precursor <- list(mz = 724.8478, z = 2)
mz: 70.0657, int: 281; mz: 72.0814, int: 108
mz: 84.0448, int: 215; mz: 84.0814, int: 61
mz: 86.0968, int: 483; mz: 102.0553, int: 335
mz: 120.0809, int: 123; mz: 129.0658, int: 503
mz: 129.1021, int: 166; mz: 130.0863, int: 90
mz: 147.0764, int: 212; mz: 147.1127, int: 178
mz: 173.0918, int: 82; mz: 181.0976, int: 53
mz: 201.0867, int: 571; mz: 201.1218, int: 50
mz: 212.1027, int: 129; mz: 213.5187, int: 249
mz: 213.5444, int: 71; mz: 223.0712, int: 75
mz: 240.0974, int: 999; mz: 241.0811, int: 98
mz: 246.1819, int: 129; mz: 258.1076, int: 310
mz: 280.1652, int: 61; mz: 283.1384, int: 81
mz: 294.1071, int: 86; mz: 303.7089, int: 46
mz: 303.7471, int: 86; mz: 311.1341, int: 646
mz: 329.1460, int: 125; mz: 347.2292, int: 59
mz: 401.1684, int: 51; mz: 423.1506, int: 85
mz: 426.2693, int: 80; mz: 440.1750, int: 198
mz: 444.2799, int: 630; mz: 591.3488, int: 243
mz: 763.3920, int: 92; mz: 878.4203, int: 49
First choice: EQAELDGDFPTVK [0.99]
Mods: none | Monoisotopic mass: 1447.6831 Da | Matched intensity: 79% | Measured neutral mass: 1447.681 Da | Residues whose order the peaks leave open: E1-Q2, E4-L5, G7-D8
Ions assigned: 240.10 [b2-H2O], 311.13 [b3-H2O], 444.28 [y4], 201.09 [int(AE)], 86.10 [Imm-L/I], 102.06 [a1], 258.11 [b2], 70.07 [Imm-P], 591.35 [y5], 84.04 [Imm-E-H2O], 440.18 [b4-H2O], 147.11 [y1], 129.10 [y1-H2O], 246.18 [y2], 329.15 [b3], 120.08 [Imm-F], 72.08 [Imm-V], 241.08 [b2-NH3], 763.39 [y7], 130.09 [y1-NH3], 173.09 [int(AE-CO)], 426.27 [y4-H2O], 84.08 [Imm-K-NH3], 347.23 [y3], 401.17 [int(LDGD)], 201.12 [int(TV)], 878.42 [y8]

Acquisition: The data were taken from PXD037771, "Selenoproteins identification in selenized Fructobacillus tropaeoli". Species of origin: Fructobacillus tropaeoli. Sample details: strain: CRL 2034; material: cell-free extract; medium: MRSf; time: 24 h growth; extract: size-exclusion chromatography selenium peak fraction, trypsin digest. The enzyme used for digestion was trypsin. Setup: Q Exactive HF, HCD.